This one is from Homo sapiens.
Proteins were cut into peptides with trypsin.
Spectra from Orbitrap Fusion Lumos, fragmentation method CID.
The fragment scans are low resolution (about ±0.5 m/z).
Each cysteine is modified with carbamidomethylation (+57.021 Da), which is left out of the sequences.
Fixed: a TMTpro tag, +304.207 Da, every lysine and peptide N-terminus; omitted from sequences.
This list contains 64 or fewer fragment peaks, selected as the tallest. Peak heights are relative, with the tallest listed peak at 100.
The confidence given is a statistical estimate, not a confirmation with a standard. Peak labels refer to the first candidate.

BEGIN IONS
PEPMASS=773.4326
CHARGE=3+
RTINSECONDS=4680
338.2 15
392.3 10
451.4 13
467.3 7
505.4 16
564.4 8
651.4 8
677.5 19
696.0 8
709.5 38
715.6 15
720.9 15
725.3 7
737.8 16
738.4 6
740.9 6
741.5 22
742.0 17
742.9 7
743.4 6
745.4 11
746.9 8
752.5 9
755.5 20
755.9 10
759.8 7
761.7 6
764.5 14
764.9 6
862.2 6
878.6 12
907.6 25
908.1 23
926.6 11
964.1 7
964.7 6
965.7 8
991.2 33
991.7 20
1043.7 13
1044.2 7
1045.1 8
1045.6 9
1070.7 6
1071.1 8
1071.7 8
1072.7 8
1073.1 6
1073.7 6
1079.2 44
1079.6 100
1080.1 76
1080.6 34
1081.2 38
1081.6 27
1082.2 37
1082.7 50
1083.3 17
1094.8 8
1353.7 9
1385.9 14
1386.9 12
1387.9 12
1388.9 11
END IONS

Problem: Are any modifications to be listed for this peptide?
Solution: No, none.

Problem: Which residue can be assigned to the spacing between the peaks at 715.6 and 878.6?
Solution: The difference is 163.0, which corresponds to tyrosine (Y), residue mass 163.1.

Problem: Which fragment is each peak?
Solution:
mz,ion
338.2,y2 +YR
467.3,y3 +E
564.4,y6(2+) +KVE
1353.7,y8 +PE
677.5,y8(2+)
720.9,y9(2+) +S
907.6,y12(2+) +PIY
964.1,y13(2+) +L
392.3,b1 +S
505.4,b2 +L
715.6,b4 +PI
878.6,b5 +Y
965.7,b6 +S
862.2,b10(2+)
926.6,b11(2+) +E
991.2,b12(2+) +E

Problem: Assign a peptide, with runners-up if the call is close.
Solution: SLPIYSPEKVEEYR
P(correct): 0.99
Runners-up: none

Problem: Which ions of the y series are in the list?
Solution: y2, y3, y6, y8, y9, y12 and y13.

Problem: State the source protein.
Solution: Unconventional myosin-Ib (MYO1B, O43795), residues 60 to 73.

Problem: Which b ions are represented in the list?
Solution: b1, b2, b4, b5, b6, b10, b11 and b12.